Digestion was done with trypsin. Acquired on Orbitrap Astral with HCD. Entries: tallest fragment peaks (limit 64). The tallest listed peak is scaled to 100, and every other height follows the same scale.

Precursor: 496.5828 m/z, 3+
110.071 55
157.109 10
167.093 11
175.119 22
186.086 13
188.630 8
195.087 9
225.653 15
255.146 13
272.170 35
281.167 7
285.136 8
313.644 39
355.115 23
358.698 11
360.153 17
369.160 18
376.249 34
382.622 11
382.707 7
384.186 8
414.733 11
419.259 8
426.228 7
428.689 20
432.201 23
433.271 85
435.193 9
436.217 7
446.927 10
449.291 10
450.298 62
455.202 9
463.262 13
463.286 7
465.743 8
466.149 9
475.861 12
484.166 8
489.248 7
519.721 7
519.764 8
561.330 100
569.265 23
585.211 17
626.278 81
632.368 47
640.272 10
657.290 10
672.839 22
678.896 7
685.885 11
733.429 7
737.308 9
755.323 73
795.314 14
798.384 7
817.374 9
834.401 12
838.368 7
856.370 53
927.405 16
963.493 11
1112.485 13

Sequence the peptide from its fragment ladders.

Precursor (3+) at m/z 496.5828: neutral mass 1486.727 Da.

Reading from the C-terminal end, the y series starts at water plus a proton (19.018):
y1 175.119: +156.101 = R
y2 272.170: +97.051 = P
y3 432.201: +160.031 = C(+57.02)
y4 569.265: +137.064 = H
y5 626.278: +57.013 = G
y6 755.323: +129.045 = E
y7 856.370: +101.047 = T
y8 927.405: +71.035 = A
y10 1112.485: +185.080 = possibly A + N, or G + Q
Delta mass, final y ion to intact peptide (MH+): 375.25 = A with the terminal +304.21

b ladder, starting at 1.007 for a proton, read from the N-terminus:
b1 376.249: +375.242 = A with the terminal +304.21
b2 433.271: +57.022 = G
b3 561.330: +128.059 = Q
b4 632.368: +71.038 = A

The peptide in the match is (+304.21)-AGQATEGHC(+57.02)PR, at 1486.727 Da by calculation.

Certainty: high, 99%
Peaks accounted for: {"561.330": "b3", "433.271": "b2", "626.278": "y5", "755.323": "y6", "110.071": "imm. H", "856.370": "y7", "632.368": "b4", "313.644": "y5^2", "272.170": "y2", "376.249": "b1", "569.265": "y4", "432.201": "y3", "355.115": "internal GHC(+57.02)", "175.119": "y1", "428.689": "y7^2", "369.160": "y6-H2O^2", "927.405": "y8", "186.086": "internal GQ", "255.146": "y2-NH3", "1112.485": "y10", "167.093": "internal GH-CO", "157.109": "y1-H2O", "737.308": "y6-H2O", "455.202": "y8-H2O^2", "195.087": "internal GH", "285.136": "y4^2", "519.764": "b8-H2O^2", "519.721": "y9-NH3^2"}